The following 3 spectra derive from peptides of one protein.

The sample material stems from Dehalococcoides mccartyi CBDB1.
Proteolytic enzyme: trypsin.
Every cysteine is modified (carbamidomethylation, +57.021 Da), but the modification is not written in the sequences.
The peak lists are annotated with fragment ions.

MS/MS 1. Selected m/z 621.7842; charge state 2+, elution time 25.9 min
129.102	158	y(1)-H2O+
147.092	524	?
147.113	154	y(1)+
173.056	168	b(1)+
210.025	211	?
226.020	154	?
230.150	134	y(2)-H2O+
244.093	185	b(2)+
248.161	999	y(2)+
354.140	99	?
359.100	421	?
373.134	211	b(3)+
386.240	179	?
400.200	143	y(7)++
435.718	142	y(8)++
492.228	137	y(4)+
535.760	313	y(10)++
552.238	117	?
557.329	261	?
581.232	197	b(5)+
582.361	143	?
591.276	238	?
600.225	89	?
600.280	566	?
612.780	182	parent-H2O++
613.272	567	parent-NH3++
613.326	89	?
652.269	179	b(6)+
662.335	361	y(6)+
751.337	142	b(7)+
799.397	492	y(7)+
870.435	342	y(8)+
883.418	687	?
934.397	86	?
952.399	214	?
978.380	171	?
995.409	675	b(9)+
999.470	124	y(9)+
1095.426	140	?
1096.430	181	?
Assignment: [Carbamyl]-EAEAHAVEDTK
Estimated probability: 0.90

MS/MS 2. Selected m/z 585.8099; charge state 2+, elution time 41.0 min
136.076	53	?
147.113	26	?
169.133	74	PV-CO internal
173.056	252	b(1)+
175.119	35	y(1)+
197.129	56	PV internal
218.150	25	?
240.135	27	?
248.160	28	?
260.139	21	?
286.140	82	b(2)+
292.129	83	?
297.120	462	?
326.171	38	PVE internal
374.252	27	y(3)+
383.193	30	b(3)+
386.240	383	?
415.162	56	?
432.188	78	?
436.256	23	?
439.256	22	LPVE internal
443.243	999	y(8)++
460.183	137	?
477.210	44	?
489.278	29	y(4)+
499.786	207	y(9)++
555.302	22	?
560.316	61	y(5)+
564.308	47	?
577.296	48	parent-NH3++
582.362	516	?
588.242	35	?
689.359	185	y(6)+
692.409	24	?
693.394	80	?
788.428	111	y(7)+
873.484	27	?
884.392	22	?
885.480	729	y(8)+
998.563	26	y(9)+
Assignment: [Carbamyl]-ELPVEADAKR
Estimated probability: 0.90

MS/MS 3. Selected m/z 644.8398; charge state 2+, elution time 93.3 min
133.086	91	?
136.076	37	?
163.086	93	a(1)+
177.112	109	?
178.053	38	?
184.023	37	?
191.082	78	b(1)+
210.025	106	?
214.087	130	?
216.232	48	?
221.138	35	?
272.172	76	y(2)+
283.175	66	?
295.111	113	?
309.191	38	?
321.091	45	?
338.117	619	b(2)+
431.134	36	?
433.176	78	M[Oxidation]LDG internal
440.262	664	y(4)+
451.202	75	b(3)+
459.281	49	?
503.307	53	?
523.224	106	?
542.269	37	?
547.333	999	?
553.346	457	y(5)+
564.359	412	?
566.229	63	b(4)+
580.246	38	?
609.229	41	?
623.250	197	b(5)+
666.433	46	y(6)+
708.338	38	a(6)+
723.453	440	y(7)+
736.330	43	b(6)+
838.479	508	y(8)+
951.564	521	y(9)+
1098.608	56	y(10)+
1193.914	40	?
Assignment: [Carbamyl]-FM[Oxidation]LDGILPAPR
Estimated probability: 0.90

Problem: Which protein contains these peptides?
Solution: Chaperone protein DnaK (dnaK, Q3ZYV1).

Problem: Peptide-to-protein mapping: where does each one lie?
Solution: ELPVEADAKR (84-93), FMLDGILPAPR (457-467), EAEAHAVEDTK (518-528).

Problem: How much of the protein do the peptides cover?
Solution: The protein has 636 residues and they cover 32 of them (5%).